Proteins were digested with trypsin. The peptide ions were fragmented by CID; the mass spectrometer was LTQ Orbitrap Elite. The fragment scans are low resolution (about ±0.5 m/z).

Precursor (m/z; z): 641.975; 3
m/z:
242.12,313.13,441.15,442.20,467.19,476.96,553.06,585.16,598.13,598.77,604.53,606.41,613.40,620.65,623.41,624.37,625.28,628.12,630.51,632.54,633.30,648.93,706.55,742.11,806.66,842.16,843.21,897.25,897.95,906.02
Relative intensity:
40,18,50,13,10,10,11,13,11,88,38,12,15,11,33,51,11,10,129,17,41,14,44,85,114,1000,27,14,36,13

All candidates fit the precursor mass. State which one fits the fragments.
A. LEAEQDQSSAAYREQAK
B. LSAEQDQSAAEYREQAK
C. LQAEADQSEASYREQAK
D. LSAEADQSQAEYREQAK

Option C, LQAEADQSEASYREQAK. Series b and y, matched ions: 1 for A, 1 for B, 14 for C and 1 for D.

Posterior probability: 99%
Labelled peaks:
842.16 y15^2+
806.66 y14^2+
598.77 y16-NH3^3+ or y16-H2O^3+
742.11 y13^2+
441.15 y7^2+
706.55 y12^2+
242.12 b2
604.53 y16^3+